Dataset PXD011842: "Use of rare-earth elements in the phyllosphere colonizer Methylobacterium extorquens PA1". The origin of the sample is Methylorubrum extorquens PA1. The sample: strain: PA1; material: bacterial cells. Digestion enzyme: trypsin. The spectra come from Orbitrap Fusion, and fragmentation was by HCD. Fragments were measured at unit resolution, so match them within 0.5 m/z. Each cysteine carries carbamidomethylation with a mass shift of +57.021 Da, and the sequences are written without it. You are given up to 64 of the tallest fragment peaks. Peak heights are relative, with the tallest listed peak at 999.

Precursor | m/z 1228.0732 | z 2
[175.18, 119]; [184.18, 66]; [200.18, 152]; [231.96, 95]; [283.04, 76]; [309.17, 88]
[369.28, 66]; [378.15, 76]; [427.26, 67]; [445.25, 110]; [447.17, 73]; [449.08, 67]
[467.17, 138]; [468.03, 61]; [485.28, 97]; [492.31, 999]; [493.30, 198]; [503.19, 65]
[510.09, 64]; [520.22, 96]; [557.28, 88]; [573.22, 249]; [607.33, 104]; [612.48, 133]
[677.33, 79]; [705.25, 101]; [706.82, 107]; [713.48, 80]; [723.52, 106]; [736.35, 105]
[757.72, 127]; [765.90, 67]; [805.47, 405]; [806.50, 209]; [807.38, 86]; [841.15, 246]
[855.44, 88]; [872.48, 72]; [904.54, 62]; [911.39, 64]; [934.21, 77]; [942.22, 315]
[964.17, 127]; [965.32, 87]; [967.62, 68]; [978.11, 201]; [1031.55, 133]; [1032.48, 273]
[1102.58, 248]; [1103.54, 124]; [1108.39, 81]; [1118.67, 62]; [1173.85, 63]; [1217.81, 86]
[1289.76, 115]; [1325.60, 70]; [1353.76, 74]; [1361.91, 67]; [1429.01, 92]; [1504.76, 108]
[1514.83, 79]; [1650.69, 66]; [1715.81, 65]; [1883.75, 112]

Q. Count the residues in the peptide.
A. It contains 25 residues.

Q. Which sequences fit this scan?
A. AQAGSSAPAPLSEADAPEPTDPYGR
Conf.: 0.99

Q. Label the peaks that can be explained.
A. y1 175.18 | b2 200.18 | y3-NH3 378.15 | b6-NH3 485.28 | y4 492.31 | y4 13C 493.30 | b7 573.22 | y5 607.33 | a9 713.48 | b9-H2O 723.52 | y7 805.47 | y7 13C 806.50 | y18^2 942.22 | y9 1031.55 | y10 1102.58 | y10 13C 1103.54 | a15 1325.60 | b15 1353.76 | y14 1504.76 | b18 1650.69